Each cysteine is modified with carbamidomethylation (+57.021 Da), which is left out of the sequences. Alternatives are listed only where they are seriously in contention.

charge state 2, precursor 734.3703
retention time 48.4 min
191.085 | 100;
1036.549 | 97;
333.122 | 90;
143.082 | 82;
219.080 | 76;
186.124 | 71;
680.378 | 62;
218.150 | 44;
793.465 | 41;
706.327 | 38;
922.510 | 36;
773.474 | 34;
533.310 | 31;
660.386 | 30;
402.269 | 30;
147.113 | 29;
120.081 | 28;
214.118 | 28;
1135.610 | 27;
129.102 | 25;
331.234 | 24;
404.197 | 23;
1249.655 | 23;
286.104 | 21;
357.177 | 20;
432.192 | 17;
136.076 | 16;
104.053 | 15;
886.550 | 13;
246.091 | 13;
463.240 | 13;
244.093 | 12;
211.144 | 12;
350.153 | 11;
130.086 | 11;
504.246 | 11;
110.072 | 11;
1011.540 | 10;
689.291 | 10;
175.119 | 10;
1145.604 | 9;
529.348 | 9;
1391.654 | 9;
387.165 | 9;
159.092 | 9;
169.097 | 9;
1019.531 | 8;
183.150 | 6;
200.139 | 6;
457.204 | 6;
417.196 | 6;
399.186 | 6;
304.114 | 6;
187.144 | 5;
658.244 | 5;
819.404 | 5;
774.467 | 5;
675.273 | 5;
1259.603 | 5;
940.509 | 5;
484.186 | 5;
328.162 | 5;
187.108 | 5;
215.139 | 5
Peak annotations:
mz,ion
104.053,M immonium
120.081,F immonium
129.102,y1-H2O
130.086,y1-NH3
147.113,y1
186.124,int(NV-CO)
191.085,a2
200.139,y2-H2O
214.118,int(NV)
218.150,y2
219.080,b2
244.093,int(NE)
246.091,int(MN)
328.162,int(NVN)
331.234,y3
333.122,b3
350.153,int(FMA)
357.177,int(NEI)
402.269,y4
404.197,a4
432.192,b4
457.204,int(NVNE)
463.240,int(IFMA)
504.246,int(NEIF)
533.310,y5
658.244,b6-NH3
675.273,b6
680.378,y6
793.465,y7
922.510,y8
1019.531,y9-NH3
1036.549,y9
1135.610,y10
1249.655,y11
Possible peptides: {"SMNVNEIFMAIAK": 0.99}
Molecular formula: C64H106N16O19S2
Calculated monoisotopic mass: 1466.7262 Da
Intensity explained: 72%
From protein: Ras-related protein Rab-5A (RAB5A, P20339)
Neutral mass: 1466.726 Da
Residues the ladder does not order: S1-M2

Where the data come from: The sample comes from Homo sapiens. Sample conditions: run type: fraction series; strain: Hep3B; material: cells; health: hepatocellular carcinoma; method: Q Exactive, data-dependent LC-MS/MS; fraction: fraction 16. The method of fragmentation was HCD.